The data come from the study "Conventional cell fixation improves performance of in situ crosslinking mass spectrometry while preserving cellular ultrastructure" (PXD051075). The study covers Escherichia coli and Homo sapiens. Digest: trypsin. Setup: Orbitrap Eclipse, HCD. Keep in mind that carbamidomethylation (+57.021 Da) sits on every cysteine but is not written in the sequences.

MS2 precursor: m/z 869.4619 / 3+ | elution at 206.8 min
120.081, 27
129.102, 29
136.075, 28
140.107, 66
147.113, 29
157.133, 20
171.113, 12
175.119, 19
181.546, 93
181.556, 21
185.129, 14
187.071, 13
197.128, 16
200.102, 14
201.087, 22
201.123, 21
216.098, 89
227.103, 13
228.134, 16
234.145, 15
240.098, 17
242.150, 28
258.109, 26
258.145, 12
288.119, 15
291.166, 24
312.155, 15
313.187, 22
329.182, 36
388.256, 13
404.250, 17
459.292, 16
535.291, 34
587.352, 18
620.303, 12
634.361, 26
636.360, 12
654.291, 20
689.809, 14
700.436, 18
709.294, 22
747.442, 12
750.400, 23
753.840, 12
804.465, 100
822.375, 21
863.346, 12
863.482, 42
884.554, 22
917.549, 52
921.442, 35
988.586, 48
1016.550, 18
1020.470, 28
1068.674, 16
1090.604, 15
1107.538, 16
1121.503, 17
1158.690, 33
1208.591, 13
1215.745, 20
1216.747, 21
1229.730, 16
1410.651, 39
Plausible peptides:
* AEQEEEFISNTLFK(+56.03)K(+56.03)IQALQK (uncertain)
Precursor neutral mass: 2605.364 Da
Labelled peaks: y1 = 147.113, y3 = 388.256, y4 = 459.292, y5 = 587.352, y6 = 700.436, y7 = 884.554, y8 = 1068.674, y9 = 1215.745, b2 = 201.087, b7 = 863.346, y1-H2O = 129.102, y2-NH3 = 258.145, immonium F = 120.081, y9 isotope = 1216.747